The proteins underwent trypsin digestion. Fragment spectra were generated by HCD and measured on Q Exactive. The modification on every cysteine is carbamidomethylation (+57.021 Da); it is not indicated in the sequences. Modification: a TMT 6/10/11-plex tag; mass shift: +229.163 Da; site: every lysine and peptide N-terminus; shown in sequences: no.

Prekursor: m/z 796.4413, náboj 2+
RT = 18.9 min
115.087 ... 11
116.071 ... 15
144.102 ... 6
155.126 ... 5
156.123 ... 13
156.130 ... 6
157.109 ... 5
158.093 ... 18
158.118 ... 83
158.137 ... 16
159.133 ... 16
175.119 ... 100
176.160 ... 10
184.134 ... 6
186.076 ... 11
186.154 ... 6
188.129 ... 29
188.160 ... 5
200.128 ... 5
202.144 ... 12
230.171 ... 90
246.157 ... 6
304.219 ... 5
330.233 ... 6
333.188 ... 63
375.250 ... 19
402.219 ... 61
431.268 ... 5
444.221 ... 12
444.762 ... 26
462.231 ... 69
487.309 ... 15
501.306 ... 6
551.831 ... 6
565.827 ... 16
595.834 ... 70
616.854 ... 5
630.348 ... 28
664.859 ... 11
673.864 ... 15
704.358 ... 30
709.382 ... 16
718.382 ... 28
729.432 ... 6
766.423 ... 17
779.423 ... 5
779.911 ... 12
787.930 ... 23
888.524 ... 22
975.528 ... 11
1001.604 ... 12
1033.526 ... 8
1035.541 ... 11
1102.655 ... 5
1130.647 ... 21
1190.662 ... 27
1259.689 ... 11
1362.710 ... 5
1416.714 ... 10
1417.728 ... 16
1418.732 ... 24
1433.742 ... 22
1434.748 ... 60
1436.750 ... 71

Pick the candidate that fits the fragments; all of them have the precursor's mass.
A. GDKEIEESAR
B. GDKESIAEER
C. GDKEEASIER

GDKEIEESAR, candidate A.

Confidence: near certain, 99%
Fragment assignments:
157.109 → y1-H2O
158.093 → y1-NH3
175.119 → y1
230.171 → whole tag
246.157 → y2
333.188 → y3
402.219 → b2
444.221 → y4-H2O
462.231 → y4
487.309 → int. KE
501.306 → b5 2+
565.827 → b6 2+
595.834 → y8 2+
630.348 → b7 2+
664.859 → b8-H2O 2+
673.864 → b8 2+
704.358 → y6
709.382 → b9 2+
729.432 → int. KEIE
787.930 → precursor-NH3 2+
888.524 → b4
1001.604 → b5
1102.655 → a6
1130.647 → b6
1190.662 → y8
1259.689 → b7